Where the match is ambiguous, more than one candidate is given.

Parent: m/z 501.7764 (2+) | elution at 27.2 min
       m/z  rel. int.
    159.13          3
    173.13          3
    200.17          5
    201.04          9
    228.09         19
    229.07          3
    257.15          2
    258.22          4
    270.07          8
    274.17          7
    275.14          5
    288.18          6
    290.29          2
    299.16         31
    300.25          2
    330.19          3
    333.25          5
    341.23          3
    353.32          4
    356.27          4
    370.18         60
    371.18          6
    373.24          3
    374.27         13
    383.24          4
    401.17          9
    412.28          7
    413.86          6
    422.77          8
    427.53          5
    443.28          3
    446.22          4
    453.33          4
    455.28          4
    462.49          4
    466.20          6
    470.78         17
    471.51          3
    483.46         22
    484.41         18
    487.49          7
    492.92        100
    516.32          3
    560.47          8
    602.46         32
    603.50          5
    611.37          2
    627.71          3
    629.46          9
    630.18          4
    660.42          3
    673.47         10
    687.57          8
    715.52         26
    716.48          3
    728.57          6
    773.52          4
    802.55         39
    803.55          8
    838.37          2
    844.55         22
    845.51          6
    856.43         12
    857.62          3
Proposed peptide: GTELDIVQK
Match probability: 99%
Alternative assignments: none found
Modifications: none; Chemical formula: C43H75N11O16; Share of listed intensity explained: 45%; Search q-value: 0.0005; Protein: Protein RecA (recA, P16971); Measured neutral mass: 1001.538 Da; Specificity: one end was not made by the enzyme
Fragment matches: [(159.13, "b2"), (258.22, "y2-NH3"), (270.07, "b3-H2O"), (288.18, "b3"), (356.27, "y3-H2O"), (374.27, "y3"), (383.24, "b4-H2O"), (401.17, "b4"), (422.77, "y7²⁺"), (487.49, "y4"), (492.92, "precursor-H2O²⁺"), (516.32, "b5"), (602.46, "y5"), (603.50, "y5 iso1"), (611.37, "b6-H2O"), (629.46, "b6"), (715.52, "y6"), (716.48, "y6 iso1"), (728.57, "b7"), (844.55, "y7"), (845.51, "y7 iso1"), (856.43, "b8"), (857.62, "b8 iso1")]

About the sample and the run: The sample analysed here came from Bacillus subtilis subsp. subtilis str. 168. Recorded for this sample: strain: 168 trp+; material: cells (intracellular proteins); extract: Lys-C digest; method: LTQ Orbitrap Elite, CID. Fragmented by CID. Fragments were measured at unit resolution, so match them within 0.5 m/z.